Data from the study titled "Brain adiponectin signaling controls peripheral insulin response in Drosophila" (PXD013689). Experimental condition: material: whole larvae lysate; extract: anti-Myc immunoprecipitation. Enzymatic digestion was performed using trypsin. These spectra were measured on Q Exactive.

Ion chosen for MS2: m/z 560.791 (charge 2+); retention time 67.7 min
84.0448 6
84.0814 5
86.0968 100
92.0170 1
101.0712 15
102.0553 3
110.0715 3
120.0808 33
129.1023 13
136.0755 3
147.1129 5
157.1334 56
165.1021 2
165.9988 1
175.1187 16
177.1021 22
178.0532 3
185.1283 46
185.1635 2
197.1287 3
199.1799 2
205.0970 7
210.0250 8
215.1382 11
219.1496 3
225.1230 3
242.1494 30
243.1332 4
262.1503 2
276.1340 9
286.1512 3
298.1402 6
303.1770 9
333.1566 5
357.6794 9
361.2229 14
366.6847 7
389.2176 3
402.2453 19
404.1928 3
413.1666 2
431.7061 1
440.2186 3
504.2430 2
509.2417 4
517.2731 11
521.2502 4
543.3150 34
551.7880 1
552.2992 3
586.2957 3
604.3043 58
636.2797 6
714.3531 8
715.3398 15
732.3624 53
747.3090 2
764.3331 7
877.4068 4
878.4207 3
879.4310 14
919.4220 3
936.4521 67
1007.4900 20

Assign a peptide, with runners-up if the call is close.
LAGFQSDVQR, 0.99

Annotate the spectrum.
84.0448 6 Q-NH3 immonium
84.0814 5 none
86.0968 100 L/I immonium
92.0170 1 none
101.0712 15 Q immonium
102.0553 3 none
110.0715 3 none
120.0808 33 F immonium
129.1023 13 none
136.0755 3 none
147.1129 5 none
157.1334 56 a2
165.1021 2 none
165.9988 1 none
175.1187 16 y1
177.1021 22 internal-GF-CO
178.0532 3 none
185.1283 46 b2
185.1635 2 none
197.1287 3 none
199.1799 2 none
205.0970 7 internal-GF
210.0250 8 none
215.1382 11 none
219.1496 3 none
225.1230 3 none
242.1494 30 b3
243.1332 4 none
262.1503 2 none
276.1340 9 internal-FQ
286.1512 3 y2-NH3
298.1402 6 none
303.1770 9 y2
333.1566 5 internal-GFQ
357.6794 9 y6-H2O++
361.2229 14 a4
366.6847 7 y6++
389.2176 3 b4
402.2453 19 y3
404.1928 3 internal-AGFQ
413.1666 2 none
431.7061 1 y7-NH3++
440.2186 3 y7++
504.2430 2 y9++
509.2417 4 none
517.2731 11 b5
521.2502 4 none
543.3150 34 none
551.7880 1 parent-H2O++
552.2992 3 none
586.2957 3 b6-H2O
604.3043 58 b6
636.2797 6 none
714.3531 8 y6-H2O
715.3398 15 y6-NH3
732.3624 53 y6
747.3090 2 none
764.3331 7 none
877.4068 4 none
878.4207 3 none
879.4310 14 y7
919.4220 3 y8-NH3
936.4521 67 y8
1007.4900 20 y9

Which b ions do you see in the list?
b2, b3, b4, b5 and b6.

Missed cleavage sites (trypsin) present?
No site was missed.

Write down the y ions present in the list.
y1, y2, y3, y6, y7, y8 and y9.

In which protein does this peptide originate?
Laminin subunit gamma-1 (LanB2, P15215), residues 1400 to 1409.